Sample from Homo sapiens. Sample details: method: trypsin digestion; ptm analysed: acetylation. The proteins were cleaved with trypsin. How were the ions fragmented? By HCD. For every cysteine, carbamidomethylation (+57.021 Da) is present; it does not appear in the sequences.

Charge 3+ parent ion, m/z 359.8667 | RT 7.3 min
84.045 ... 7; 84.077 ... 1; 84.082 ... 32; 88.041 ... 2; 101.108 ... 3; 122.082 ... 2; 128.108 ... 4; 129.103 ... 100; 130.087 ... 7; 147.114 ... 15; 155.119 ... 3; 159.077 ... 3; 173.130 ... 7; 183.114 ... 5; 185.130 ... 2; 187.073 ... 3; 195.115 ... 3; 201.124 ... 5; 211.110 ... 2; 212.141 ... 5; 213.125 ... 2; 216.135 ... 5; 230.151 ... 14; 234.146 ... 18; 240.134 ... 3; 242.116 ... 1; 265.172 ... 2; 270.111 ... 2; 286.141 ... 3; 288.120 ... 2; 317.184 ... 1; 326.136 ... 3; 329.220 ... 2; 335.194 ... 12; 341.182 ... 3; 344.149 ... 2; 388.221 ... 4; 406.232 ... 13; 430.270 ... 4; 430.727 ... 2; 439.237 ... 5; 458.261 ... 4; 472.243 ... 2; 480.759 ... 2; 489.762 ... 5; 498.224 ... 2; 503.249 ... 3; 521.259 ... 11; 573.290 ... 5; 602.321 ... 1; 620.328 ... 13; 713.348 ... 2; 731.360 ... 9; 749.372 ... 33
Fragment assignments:
m/z 147.114: y1 +K
m/z 234.146: y2 +S
m/z 335.194: y3 +T
m/z 406.232: y4 +A
m/z 521.259: y5 +D
m/z 620.328: y6 +V
m/z 749.372: y7 +E
m/z 439.237: y8^2 +K
m/z 489.762: y9^2 +T
m/z 201.124: b2 +VT
m/z 329.220: b3 +K
m/z 458.261: b4 +E
m/z 129.103: y1-H2O
m/z 130.087: y1-NH3
m/z 216.135: y2-H2O
m/z 317.184: y3-H2O
m/z 388.221: y4-H2O
m/z 503.249: y5-H2O
m/z 602.321: y6-H2O
m/z 731.360: y7-H2O
m/z 430.727: y8-NH3^2
m/z 480.759: y9-H2O^2
m/z 183.114: b2-H2O
m/z 173.130: a2
m/z 430.270: a4
m/z 159.077: internal-DA-CO
m/z 187.073: internal-DA
m/z 212.141: internal-TK-H2O
m/z 230.151: internal-TK
m/z 270.111: internal-DAT-H2O
m/z 286.141: internal-VDA
m/z 288.120: internal-DAT
m/z 326.136: internal-EVD-H2O
m/z 344.149: internal-EVD
m/z 472.243: internal-KEVD
m/z 84.045: immonium E-H2O
m/z 84.082: immonium K-NH3
m/z 88.041: immonium D
m/z 101.108: immonium K
Sequence: VTKEVDATSK - 99%
Modifications: none | Precursor error: +6.4 ppm | Cleavages seen: 9 of 9 | Protein: Craniofacial development protein 1 (CFDP1, Q9UEE9) | Location: 178-187 | Order not fixed by the main ion series: none